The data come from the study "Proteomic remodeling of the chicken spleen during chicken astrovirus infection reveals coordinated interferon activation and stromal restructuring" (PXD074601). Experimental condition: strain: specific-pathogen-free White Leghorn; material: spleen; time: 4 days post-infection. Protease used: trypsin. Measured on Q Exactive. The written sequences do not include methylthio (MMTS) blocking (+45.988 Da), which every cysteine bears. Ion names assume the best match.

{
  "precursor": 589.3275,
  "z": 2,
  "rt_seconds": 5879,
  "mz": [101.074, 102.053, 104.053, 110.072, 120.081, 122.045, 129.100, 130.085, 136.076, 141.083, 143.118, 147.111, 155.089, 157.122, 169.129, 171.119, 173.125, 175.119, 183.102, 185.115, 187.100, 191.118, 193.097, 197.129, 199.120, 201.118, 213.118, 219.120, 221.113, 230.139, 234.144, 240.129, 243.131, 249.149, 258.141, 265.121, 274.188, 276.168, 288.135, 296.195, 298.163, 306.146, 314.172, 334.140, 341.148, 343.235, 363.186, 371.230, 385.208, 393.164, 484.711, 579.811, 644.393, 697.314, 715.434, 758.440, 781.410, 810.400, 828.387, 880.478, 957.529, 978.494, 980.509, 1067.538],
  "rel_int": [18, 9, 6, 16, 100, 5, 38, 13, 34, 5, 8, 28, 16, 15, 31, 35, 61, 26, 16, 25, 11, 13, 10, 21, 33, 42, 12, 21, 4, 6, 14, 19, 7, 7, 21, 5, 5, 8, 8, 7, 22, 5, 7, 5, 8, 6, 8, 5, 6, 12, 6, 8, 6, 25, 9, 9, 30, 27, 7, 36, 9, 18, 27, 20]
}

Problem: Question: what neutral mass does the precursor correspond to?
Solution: Evaluating 2 × (m/z − 1.00728) gives 1176.640 Da.

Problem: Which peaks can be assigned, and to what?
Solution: 120.08: imm. F | 880.48: y(8) | 781.41: y(7) | 147.11: y(1) | 234.14: y(2) | 130.09: y(1)-NH3 | 363.19: y(3) | 288.14: int. ASF-H2O | 296.20: int. PVV | 306.15: int. ASF

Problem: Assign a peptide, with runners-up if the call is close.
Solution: TPVVASFLESK
Certainty: 0.98

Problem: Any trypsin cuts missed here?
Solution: It has none.

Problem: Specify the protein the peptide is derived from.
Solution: Secretory phospholipase A2 receptor (PLA2R1, A0A8V0ZHQ7), residues 752 to 762.

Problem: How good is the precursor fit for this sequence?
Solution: With a calculated m/z of 589.3268, the error comes to +1.2 ppm.

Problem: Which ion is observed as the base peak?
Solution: m/z 120.081 is due to imm. F, that is, the immonium ion of phenylalanine.